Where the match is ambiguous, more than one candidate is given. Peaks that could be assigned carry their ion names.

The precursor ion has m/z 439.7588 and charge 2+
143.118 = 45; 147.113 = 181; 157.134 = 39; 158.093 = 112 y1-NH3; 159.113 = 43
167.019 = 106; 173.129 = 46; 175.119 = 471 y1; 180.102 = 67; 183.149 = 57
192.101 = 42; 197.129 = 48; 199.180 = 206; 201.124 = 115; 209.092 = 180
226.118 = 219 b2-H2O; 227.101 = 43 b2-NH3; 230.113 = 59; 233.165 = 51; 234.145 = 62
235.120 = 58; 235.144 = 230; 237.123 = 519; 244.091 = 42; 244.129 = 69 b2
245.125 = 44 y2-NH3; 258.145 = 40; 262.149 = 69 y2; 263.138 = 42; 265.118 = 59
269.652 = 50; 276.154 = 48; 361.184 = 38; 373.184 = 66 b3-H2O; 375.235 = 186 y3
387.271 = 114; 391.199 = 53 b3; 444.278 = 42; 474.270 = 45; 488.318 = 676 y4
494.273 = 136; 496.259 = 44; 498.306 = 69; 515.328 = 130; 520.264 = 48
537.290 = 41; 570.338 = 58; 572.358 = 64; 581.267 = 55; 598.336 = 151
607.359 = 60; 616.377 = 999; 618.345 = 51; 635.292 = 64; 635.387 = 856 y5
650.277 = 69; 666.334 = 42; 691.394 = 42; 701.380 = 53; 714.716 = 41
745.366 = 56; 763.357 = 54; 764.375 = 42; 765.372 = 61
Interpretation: DKFIISR - 95%
Modifications: none; Elemental formula: C40H67N11O11; Calculated mass: 877.5022 Da; Matched intensity: 36%; Bonds covered: 5 of 6; Measured neutral mass: 877.503 Da

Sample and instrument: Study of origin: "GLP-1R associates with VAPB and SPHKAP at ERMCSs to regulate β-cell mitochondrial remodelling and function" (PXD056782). The sample material stems from Rattus norvegicus. Sample conditions: material: beta cell line (insulinoma cells); extract: anti-FLAG co-immunoprecipitate, on-bead tryptic digest. The protein sample was treated with trypsin for digestion. How were the spectra acquired? On Q Exactive, using HCD.